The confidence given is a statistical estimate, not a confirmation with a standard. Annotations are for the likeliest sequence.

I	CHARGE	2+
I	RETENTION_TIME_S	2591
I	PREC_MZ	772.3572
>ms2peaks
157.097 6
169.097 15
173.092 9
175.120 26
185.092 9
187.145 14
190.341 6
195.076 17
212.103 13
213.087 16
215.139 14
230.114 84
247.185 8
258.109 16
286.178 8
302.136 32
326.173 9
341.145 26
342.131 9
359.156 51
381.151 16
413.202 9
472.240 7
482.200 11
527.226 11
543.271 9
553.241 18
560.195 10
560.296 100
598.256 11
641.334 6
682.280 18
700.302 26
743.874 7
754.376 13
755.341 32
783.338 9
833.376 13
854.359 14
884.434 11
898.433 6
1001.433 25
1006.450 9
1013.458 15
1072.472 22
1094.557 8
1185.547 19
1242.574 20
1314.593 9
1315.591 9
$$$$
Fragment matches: 169.097 is int(PA), 173.092 is int(AT), 212.103 is b2-H2O, 213.087 is b2-NH3, 230.114 is b2, 258.109 is int(QE), 302.136 is y3, 341.145 is b3-H2O, 342.131 is b3-NH3, 359.156 is b3, 381.151 is int(HQD), 472.240 is b4, 482.200 is int(THQD), 543.271 is b5, 682.280 is y6, 783.338 is y7, 854.359 is y8, 1001.433 is y9, 1072.472 is y10, 1185.547 is y11, 1242.574 is b11, 1314.593 is y12, 1315.591 is y12 13C
Interpretation: TQELAFATHQDPAD
Match confidence: 99%
Not ruled out: -
PTMs: none; Theoretical neutral mass: 1542.6951 Da; Precursor error: +3.1 ppm; Intensity explained: 52%; Backbone bonds with an ion: 8 of 13; Protein: Dedicator of cytokinesis protein 7 (DOCK7, Q96N67); Residues: 2004-2017; Taxon: Homo sapiens; Specificity: one end was not made by the enzyme; Order not shown by the fragments: T1-Q2, H9-D11, P12-D14

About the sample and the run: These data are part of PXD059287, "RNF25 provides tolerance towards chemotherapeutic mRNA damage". The specimen is from Homo sapiens. Experimental condition: strain: HAP1; material: cells; dose: 5 µM; time: 4 hours; extract: diGly (ubiquitin remnant) peptide enrichment. Digestion: trypsin. The measurements used Q Exactive Plus as the mass spectrometer and HCD for fragmentation.